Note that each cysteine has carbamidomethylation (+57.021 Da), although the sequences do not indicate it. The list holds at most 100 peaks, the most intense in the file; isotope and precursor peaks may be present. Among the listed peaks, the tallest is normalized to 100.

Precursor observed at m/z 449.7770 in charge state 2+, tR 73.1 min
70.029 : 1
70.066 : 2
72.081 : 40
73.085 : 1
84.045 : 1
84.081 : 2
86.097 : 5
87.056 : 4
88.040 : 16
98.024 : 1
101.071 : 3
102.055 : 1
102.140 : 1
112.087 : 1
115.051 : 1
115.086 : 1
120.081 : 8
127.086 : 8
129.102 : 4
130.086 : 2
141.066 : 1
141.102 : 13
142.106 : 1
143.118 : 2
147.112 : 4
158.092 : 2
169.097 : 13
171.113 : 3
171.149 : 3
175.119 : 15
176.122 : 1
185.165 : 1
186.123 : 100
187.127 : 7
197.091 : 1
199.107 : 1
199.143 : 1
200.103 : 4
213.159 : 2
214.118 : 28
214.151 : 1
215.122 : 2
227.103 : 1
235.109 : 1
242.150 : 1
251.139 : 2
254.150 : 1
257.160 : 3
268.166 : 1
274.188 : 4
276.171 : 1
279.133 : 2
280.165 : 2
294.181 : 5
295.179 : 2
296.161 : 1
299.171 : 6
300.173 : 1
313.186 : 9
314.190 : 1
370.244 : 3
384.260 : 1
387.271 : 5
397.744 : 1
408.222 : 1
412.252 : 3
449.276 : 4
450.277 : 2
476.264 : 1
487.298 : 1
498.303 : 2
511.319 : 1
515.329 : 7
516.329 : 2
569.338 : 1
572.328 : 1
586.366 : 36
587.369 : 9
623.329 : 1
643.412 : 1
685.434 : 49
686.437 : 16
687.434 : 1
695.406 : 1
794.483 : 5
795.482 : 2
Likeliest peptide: NVVAQLVR
How sure: confident
Calculated monoisotopic mass: 897.5396 Da; Precursor error: -0.2 ppm; Bonds covered: 6 of 7; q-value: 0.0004; Measured neutral mass: 897.539 Da
Fragment ions:
m/z 72.081: V immonium
m/z 73.085: V immonium iso1
m/z 84.045: Q-NH3 immonium
m/z 86.097: L/I immonium
m/z 87.056: a1
m/z 101.071: Q immonium
m/z 112.087: R-NH3 immonium
m/z 143.118: internal VA-CO
m/z 158.092: y1-NH3
m/z 171.113: internal VA
m/z 171.149: internal VV-CO
m/z 175.119: y1
m/z 176.122: y1 iso1
m/z 185.165: internal LV-CO
m/z 186.123: a2
m/z 187.127: a2 iso1
m/z 197.091: b2-NH3
m/z 199.143: internal VV
m/z 200.103: internal AQ
m/z 213.159: internal LV
m/z 214.118: b2
m/z 215.122: b2 iso1
m/z 242.150: internal QL
m/z 257.160: y2-NH3
m/z 274.188: y2
m/z 295.179: b3-H2O
m/z 296.161: b3-NH3
m/z 299.171: internal VAQ
m/z 300.173: internal VAQ iso1
m/z 313.186: b3
m/z 314.190: b3 iso1
m/z 370.244: y3-NH3
m/z 387.271: y3
m/z 412.252: internal VAQL
m/z 498.303: y4-NH3
m/z 515.329: y4
m/z 516.329: y4 iso1
m/z 569.338: y5-NH3
m/z 586.366: y5
m/z 587.369: y5 iso1
m/z 685.434: y6
m/z 686.437: y6 iso1

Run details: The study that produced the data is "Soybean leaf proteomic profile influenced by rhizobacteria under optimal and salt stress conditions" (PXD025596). Derived from Glycine max. The proteins had been digested by trypsin. The instrument was Q Exactive HF.